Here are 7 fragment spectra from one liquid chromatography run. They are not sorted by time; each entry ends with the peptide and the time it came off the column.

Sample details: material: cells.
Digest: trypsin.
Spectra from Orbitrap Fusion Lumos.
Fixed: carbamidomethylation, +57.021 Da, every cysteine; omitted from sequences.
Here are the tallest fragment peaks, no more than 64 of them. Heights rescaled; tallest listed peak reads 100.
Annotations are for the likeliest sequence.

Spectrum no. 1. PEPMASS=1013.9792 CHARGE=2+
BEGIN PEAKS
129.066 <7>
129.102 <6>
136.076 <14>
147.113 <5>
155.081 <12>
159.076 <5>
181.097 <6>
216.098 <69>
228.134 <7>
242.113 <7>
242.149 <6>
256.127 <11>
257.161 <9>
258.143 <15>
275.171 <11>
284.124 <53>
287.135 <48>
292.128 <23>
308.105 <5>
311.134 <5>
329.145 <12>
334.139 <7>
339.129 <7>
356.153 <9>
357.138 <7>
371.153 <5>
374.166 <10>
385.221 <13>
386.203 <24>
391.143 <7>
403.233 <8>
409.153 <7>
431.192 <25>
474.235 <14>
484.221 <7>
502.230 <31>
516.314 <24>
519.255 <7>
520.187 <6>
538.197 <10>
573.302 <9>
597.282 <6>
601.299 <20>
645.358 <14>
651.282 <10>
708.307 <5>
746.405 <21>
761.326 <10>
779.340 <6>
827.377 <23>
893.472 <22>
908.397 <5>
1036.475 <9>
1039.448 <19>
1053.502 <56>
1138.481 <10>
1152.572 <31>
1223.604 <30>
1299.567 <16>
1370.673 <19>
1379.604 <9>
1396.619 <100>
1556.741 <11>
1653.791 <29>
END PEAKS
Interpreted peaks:
- y1, 147.113
- y2, 275.171
- y3, 403.233
- y4, 516.314
- y5, 645.358
- y6, 746.405
- y7, 893.472
- y8, 1053.502
- y9, 1152.572
- y10, 1223.604
- y11, 1370.673
- y13, 1556.741
- y14, 1653.791
- b2, 216.098
- b3, 287.135
- b4, 374.166
- y1-18, 129.102
- y2-18, 257.161
- y2-17, 258.143
- y3-18, 385.221
- y3-17, 386.203
- y8-17, 1036.475
- b4-18, 356.153
- b4-17, 357.138
- PG internal, 155.081
- AS internal, 159.076
- SPG internal, 242.113
- LQ internal, 242.149
- ASP internal, 256.127
- PGE internal, 284.124
- CF internal, 308.105
- GEF internal, 334.139
- SPGE internal, 371.153
- CFT-18 internal, 391.143
- CFT internal, 409.153
- PGEF internal, 431.192
- PGEFA internal, 502.230
- CFTE internal, 538.197
- PGEFAV internal, 601.299
Top hit: TNASPGEFAVCFTELQQK, high
RT (min): 12.9

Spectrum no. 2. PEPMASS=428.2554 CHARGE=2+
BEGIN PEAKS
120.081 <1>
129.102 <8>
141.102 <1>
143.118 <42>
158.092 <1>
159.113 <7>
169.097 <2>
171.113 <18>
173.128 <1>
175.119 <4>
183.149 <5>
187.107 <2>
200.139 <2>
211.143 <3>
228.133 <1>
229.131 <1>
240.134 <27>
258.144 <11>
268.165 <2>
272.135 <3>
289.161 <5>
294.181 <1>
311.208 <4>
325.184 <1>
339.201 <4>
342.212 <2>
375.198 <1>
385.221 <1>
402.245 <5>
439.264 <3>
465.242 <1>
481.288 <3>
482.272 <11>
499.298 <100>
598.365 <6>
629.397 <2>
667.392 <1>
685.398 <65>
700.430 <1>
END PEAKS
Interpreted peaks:
- y1, 175.119
- y3, 289.161
- y4, 402.245
- y5, 499.298
- y6, 598.365
- y7, 685.398
- b2, 171.113
- b3, 258.144
- y1-17, 158.092
- y3-17, 272.135
- y4-17, 385.221
- y5-17, 482.272
- y7-18, 667.392
- b3-18, 240.134
- b4-18, 339.201
- a2, 143.118
- VS-28 internal, 159.113
- VS-18 internal, 169.097
- PL-28 internal, 183.149
- VS internal, 187.107
- PL internal, 211.143
- LGG internal, 228.133
- PLG internal, 268.165
- PLGG internal, 325.184
Top hit: AVSVPLGGR, high
RT (min): 7.1

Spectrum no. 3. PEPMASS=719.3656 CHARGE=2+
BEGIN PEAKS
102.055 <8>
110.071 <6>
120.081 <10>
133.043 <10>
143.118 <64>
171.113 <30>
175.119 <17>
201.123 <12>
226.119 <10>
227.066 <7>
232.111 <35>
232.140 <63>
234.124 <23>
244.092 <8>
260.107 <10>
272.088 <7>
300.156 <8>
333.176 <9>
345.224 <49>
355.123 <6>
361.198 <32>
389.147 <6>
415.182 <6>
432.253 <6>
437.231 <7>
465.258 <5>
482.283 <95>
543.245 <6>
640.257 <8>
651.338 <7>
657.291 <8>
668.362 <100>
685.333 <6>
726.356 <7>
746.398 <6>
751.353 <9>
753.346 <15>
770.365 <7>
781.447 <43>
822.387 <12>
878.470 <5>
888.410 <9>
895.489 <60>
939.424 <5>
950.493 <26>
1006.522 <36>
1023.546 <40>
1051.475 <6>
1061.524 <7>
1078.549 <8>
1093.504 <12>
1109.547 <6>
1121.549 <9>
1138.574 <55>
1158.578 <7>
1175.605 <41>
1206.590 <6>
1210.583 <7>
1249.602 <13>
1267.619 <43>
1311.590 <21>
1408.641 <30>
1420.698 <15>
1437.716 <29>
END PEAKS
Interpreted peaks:
- y1, 175.119
- y2, 232.140
- y3, 345.224
- y4, 482.283
- y5, 668.362
- y6, 781.447
- y7, 895.489
- y8, 1023.546
- y9, 1138.574
- y10, 1267.619
- b2, 171.113
- b3, 300.156
- b4, 415.182
- b5, 543.245
- b7, 770.365
- b9, 1093.504
- b10, 1206.590
- y4-17, 465.258
- y5-17, 651.338
- y7-17, 878.470
- y8-17, 1006.522
- y9-17, 1121.549
- y10-18, 1249.602
- b6-17, 640.257
- b7-17, 753.346
- b8-17, 939.424
- a2, 143.118
- p, 1437.716
- DQ internal, 244.092
- LWH internal, 437.231
- imm. E, 102.055
- imm. H, 110.071
Top hit: GLEDQNLWHIGR, high
Likely co-fragmented peptide: CVETCPPPYYHFQDWR, charge 3, m/z 718.98; its peaks: b2 260.107, y2 361.198, b3 389.147, y5 751.353, y6 888.410, y7 1051.475, y9 1311.590, y10 1408.641
RT (min): 10.4

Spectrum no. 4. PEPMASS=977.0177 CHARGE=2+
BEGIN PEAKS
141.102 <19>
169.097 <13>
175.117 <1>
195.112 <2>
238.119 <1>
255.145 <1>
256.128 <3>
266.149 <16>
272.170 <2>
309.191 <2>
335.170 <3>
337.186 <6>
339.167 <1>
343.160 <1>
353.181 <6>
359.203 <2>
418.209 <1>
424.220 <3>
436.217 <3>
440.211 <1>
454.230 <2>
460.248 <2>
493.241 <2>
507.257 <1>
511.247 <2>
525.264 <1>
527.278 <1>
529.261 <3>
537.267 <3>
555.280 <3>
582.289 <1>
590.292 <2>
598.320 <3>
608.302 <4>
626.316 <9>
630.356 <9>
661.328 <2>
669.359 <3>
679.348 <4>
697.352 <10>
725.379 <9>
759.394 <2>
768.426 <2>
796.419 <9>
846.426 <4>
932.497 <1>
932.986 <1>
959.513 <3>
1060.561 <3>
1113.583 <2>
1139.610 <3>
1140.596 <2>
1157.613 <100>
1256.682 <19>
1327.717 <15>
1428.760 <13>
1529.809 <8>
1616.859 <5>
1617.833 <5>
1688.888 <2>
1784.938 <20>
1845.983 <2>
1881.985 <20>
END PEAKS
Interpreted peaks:
- y1, 175.117
- y2, 272.170
- y3, 359.203
- y4, 460.248
- y6, 630.356
- y7, 759.394
- y8, 846.426
- y9, 959.513
- y10, 1060.561
- y11, 1157.613
- y12, 1256.682
- y13, 1327.717
- y14, 1428.760
- y15, 1529.809
- y16, 1616.859
- y18, 1784.938
- y19, 1881.985
- b2, 169.097
- b3, 266.149
- b4, 337.186
- b5, 424.220
- b6, 525.264
- b7, 626.316
- b8, 697.352
- b9, 796.419
- y2-17, 255.145
- y11-18, 1139.610
- y11-17, 1140.596
- y19-18^2+, 932.497
- y19-17^2+, 932.986
- b6-18, 507.257
- b7-18, 608.302
- b8-18, 679.348
- a2, 141.102
- a4, 309.191
- a7, 598.320
- a8, 669.359
- a9, 768.426
- PP internal, 195.112
- PAS-18 internal, 238.119
- PAS internal, 256.128
- PPAS internal, 353.181
- PPAST internal, 454.230
- PASTTA internal, 529.261
- PPASTT internal, 555.280
Top hit: APPASTTAVPTLSEGLTSPR, high
RT (min): 11.0

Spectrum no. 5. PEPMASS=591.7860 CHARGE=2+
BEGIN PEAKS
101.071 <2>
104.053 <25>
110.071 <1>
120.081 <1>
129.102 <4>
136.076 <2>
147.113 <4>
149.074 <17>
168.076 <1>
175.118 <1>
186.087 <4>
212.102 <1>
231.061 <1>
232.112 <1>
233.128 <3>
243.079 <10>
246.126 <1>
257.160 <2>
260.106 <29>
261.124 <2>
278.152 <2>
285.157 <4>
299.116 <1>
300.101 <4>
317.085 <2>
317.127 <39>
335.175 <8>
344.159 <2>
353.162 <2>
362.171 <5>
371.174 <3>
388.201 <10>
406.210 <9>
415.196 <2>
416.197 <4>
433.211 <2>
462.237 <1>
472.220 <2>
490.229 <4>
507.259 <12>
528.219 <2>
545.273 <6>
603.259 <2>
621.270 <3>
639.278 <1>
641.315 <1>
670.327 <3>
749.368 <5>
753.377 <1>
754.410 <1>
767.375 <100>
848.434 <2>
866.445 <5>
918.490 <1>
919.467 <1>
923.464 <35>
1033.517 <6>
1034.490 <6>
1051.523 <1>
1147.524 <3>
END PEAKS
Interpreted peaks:
- y1, 147.113
- y2, 278.152
- y3, 335.175
- y4, 406.210
- y5, 507.259
- y6, 670.327
- y7, 767.375
- y8, 866.445
- y9, 923.464
- y9^2+, 462.237
- y10, 1051.523
- b2, 260.106
- b3, 317.127
- b4, 416.197
- y1-18, 129.102
- y2-17, 261.124
- y4-18, 388.201
- y5-17, 490.229
- y7-18, 749.368
- y8-18, 848.434
- y10-18, 1033.517
- y10-17, 1034.490
- b2-17, 243.079
- b3-18, 299.116
- b3-17, 300.101
- a2, 232.112
- QG internal, 186.087
- QGV internal, 285.157
- PYT-18 internal, 344.159
- PYT internal, 362.171
- PYTA internal, 433.211
- PYTAGM internal, 621.270
- imm. Q, 101.071
- imm. M, 104.053
- imm. Y, 136.076
Top hit: MQGVPYTAGMK, high
RT (min): 8.0

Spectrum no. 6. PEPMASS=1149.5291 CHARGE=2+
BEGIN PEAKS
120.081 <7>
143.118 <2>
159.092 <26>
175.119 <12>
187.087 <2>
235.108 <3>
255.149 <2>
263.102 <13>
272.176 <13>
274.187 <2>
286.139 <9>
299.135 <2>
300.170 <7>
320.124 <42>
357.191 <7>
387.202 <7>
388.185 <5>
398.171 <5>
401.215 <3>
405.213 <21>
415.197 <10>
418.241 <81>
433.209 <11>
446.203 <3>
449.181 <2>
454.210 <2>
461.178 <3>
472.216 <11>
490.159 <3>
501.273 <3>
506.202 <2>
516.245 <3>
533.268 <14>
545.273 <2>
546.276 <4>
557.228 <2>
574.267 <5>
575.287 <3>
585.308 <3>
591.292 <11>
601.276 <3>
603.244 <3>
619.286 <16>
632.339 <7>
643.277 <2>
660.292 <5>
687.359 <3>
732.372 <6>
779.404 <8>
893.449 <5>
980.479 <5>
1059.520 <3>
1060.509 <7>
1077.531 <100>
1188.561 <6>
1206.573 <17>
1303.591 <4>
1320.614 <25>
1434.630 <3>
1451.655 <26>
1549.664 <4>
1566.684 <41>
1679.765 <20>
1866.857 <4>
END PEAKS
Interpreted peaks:
- y1, 175.119
- y2, 274.187
- y4, 418.241
- y5, 533.268
- y6, 632.339
- y7, 779.404
- y8, 893.449
- y9, 980.479
- y10, 1077.531
- y11, 1206.573
- y12, 1320.614
- y13, 1451.655
- y14, 1566.684
- y15, 1679.765
- b2, 263.102
- b3, 320.124
- b4, 433.209
- b5, 619.286
- b6, 732.372
- y4-17, 401.215
- y5-17, 516.245
- y10-18, 1059.520
- y10-17, 1060.509
- y11-18, 1188.561
- y12-17, 1303.591
- y13-17, 1434.630
- y14-17, 1549.664
- b4-18, 415.197
- b5-18, 601.276
- a2, 235.108
- a4, 405.213
- a5, 591.292
- LW-28 internal, 272.176
- DGL internal, 286.139
- PSN internal, 299.135
- LW internal, 300.170
- GLW internal, 357.191
- PSNF internal, 446.203
- DGLW internal, 472.216
- DMNE internal, 490.159
- PSNFV internal, 545.273
- imm. F, 120.081
- imm. W, 159.092
Top hit: FDGLWIDMNEPSNFVDGSVR, high
RT (min): 16.2

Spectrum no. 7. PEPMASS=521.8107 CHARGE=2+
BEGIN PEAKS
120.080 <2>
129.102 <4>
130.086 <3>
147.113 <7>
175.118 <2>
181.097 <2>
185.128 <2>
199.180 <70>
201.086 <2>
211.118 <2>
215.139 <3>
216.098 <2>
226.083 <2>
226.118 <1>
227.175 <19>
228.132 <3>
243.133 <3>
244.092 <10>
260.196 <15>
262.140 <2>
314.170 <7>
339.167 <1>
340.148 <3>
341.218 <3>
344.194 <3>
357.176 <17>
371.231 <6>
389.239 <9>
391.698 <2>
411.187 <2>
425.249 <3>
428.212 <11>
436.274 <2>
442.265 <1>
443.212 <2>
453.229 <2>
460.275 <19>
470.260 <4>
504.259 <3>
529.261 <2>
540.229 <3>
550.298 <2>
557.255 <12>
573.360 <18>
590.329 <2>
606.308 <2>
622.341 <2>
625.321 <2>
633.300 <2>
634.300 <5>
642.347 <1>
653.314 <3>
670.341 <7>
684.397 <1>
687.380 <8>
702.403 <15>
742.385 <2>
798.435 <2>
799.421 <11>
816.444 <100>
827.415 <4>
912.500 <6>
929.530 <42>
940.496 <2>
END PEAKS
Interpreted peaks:
- y1, 147.113
- y2, 260.196
- y3, 389.239
- y4, 460.275
- y5, 573.360
- y6, 702.403
- y7, 816.444
- y8, 929.530
- b2, 227.175
- b3, 341.218
- b4, 470.260
- y1-18, 129.102
- y1-17, 130.086
- y3-18, 371.231
- y4-18, 442.265
- y6-18, 684.397
- y7-18, 798.435
- y7-17, 799.421
- y8-17, 912.500
- b4-17, 453.229
- a2, 199.180
- LA internal, 185.128
- AE internal, 201.086
- EL-28 internal, 215.139
- NE-28 internal, 216.098
- NE-18 internal, 226.083
- LN internal, 228.132
- EL internal, 243.133
- NE internal, 244.092
- ELA internal, 314.170
- LNE-18 internal, 339.167
- LNE internal, 357.176
- NELA internal, 428.212
- ELAE internal, 443.212
Top hit: ILNELAELK, high
RT (min): 10.7